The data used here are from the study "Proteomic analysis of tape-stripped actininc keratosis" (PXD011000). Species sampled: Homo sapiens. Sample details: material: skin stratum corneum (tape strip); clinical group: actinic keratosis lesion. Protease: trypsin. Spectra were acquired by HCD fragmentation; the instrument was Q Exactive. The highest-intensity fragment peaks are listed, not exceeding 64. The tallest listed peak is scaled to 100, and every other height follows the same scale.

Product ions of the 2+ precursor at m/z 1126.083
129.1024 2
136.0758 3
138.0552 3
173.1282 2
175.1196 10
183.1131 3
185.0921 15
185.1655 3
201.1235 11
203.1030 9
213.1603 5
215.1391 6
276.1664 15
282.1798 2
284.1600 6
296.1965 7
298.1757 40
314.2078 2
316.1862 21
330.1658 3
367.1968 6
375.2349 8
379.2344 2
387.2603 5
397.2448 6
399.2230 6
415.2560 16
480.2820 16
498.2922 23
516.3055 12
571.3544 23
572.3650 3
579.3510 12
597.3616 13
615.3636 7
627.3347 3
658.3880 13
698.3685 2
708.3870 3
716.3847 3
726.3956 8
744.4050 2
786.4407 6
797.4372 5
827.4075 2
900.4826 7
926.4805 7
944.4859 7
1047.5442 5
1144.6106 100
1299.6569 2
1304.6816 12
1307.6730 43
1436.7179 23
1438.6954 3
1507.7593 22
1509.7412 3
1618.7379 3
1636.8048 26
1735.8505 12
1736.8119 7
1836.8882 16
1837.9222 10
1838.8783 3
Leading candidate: TTLVTVEAEYPFNQSPVVTR (99%)
Modifications: none | Molecular formula: C101H159N25O33 | Monoisotopic mass: 2250.1532 Da | Matched intensity: 84% | Cleavages seen: 17 of 19 | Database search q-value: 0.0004 | Protein match: Secreted Ly-6/uPAR-related protein 1 (SLURP1, P55000) | Termini: one end was not made by the enzyme | Order not fixed by the main ion series: P16-V17
Annotated peaks:
129.1024 2 none
136.0758 3 imm. Y
138.0552 3 none
173.1282 2 int. VT-CO
175.1196 10 y1
183.1131 3 int. VT-H2O
185.0921 15 b2-H2O
185.1655 3 int. LV-CO
201.1235 11 int. VT
203.1030 9 b2
213.1603 5 int. LV
215.1391 6 int. TL
276.1664 15 y2
282.1798 2 none
284.1600 6 int. SPV
296.1965 7 int. PVV
298.1757 40 b3-H2O
314.2078 2 int. TLV
316.1862 21 b3
330.1658 3 int. TVE
367.1968 6 none
375.2349 8 y3
379.2344 2 none
387.2603 5 a4
397.2448 6 b4-H2O
399.2230 6 none
415.2560 16 b4
480.2820 16 none
498.2922 23 b5-H2O
516.3055 12 b5
571.3544 23 y5
572.3650 3 none
579.3510 12 none
597.3616 13 b6-H2O
615.3636 7 b6
627.3347 3 none
658.3880 13 y6
698.3685 2 none
708.3870 3 none
716.3847 3 none
726.3956 8 b7-H2O
744.4050 2 b7
786.4407 6 y7
797.4372 5 b8-H2O
827.4075 2 none
900.4826 7 y8
926.4805 7 b9-H2O
944.4859 7 b9
1047.5442 5 y9
1144.6106 100 y10
1299.6569 2 none
1304.6816 12 none
1307.6730 43 y11
1436.7179 23 y12
1438.6954 3 none
1507.7593 22 y13
1509.7412 3 none
1618.7379 3 none
1636.8048 26 y14
1735.8505 12 y15
1736.8119 7 none
1836.8882 16 y16
1837.9222 10 none
1838.8783 3 none